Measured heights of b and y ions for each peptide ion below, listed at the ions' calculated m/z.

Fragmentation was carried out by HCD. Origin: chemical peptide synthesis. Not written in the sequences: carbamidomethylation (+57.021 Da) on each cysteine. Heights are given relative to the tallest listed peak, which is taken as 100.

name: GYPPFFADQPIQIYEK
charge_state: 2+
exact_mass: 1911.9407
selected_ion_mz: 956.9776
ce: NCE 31
peakList:
  - [147.113, 7, "y1+"]
  - [221.092, 3, "b2+"]
  - [276.155, 7, "y2+"]
  - [318.145, 3, "b3+"]
  - [415.198, 1, "b4+"]
  - [439.219, 17, "y3+"]
  - [552.303, 8, "y4+"]
  - [562.266, 1, "b5+"]
  - [680.361, 5, "y5+"]
  - [709.334, 2, "b6+"]
  - [749.882, 1, "y12++"]
  - [780.372, 1, "b7+"]
  - [793.445, 1, "y6+"]
  - [798.409, 6, "y13++"]
  - [846.935, 100, "y14++"]
  - [890.498, 11, "y7+"]
  - [895.398, 1, "b8+"]
  - [1018.557, 4, "y8+"]
  - [1023.457, 1, "b9+"]
  - [1133.584, 4, "y9+"]
  - [1204.621, 5, "y10+"]
  - [1351.689, 3, "y11+"]
  - [1498.758, 2, "y12+"]
  - [1595.810, 4, "y13+"]
  - [1692.863, 1, "y14+"]

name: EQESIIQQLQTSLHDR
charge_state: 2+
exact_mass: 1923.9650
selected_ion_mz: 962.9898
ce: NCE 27
peakList:
  - [175.119, 18, "y1+"]
  - [258.108, 22, "b2+"]
  - [290.146, 20, "y2+"]
  - [387.151, 13, "b3+"]
  - [427.205, 41, "y3+"]
  - [474.183, 18, "b4+"]
  - [540.289, 19, "y4+"]
  - [587.267, 28, "b5+"]
  - [613.318, 2, "y10++"]
  - [627.321, 34, "y5+"]
  - [669.860, 16, "y11++"]
  - [700.351, 15, "b6+"]
  - [726.402, 8, "y12++"]
  - [728.369, 45, "y6+"]
  - [769.918, 14, "y13++"]
  - [828.410, 9, "b7+"]
  - [834.439, 19, "y14++"]
  - [856.427, 60, "y7+"]
  - [898.469, 7, "y15++"]
  - [956.468, 11, "b8+"]
  - [969.511, 56, "y8+"]
  - [1069.552, 12, "b9+"]
  - [1097.570, 57, "y9+"]
  - [1197.611, 4, "b10+"]
  - [1225.628, 100, "y10+"]
  - [1298.659, 3, "b11+"]
  - [1338.712, 84, "y11+"]
  - [1451.797, 13, "y12+"]
  - [1538.828, 13, "y13+"]
  - [1635.834, 4, "b14+"]
  - [1667.871, 10, "y14+"]
  - [1750.861, 4, "b15+"]

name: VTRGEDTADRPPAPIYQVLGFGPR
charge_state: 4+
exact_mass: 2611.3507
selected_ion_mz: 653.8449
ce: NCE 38
peakList:
  - [165.100, 1, "y3++"]
  - [175.119, 11, "y1+"]
  - [201.123, 3, "b2+"]
  - [267.145, 1, "y5++"]
  - [272.172, 7, "y2+"]
  - [329.193, 17, "y3+"]
  - [357.224, 5, "b3+"]
  - [367.848, 2, "b10+++"]
  - [400.199, 2, "b11+++"]
  - [414.246, 1, "b4+"]
  - [415.704, 1, "b8++"]
  - [456.229, 2, "b13+++"]
  - [476.262, 17, "y4+"]
  - [533.283, 100, "y5+"]
  - [543.289, 4, "b5+"]
  - [551.268, 10, "b10++"]
  - [599.794, 1, "b11++"]
  - [646.367, 79, "y6+"]
  - [658.315, 29, "b6+"]
  - [683.839, 98, "b13++"]
  - [732.365, 11, "b14++"]
  - [745.436, 41, "y7+"]
  - [759.363, 2, "b7+"]
  - [788.908, 72, "b15++"]
  - [830.400, 2, "b8+"]
  - [834.473, 1, "y15++"]
  - [870.439, 25, "b16++"]
  - [873.494, 17, "y8+"]
  - [891.986, 1, "y16++"]
  - [934.469, 32, "b17++"]
  - [945.427, 14, "b9+"]
  - [984.003, 3, "b18++"]
  - [1036.557, 9, "y9+"]
  - [1040.545, 1, "b19++"]
  - [1069.055, 1, "b20++"]
  - [1101.528, 2, "b10+"]
  - [1149.641, 1, "y10+"]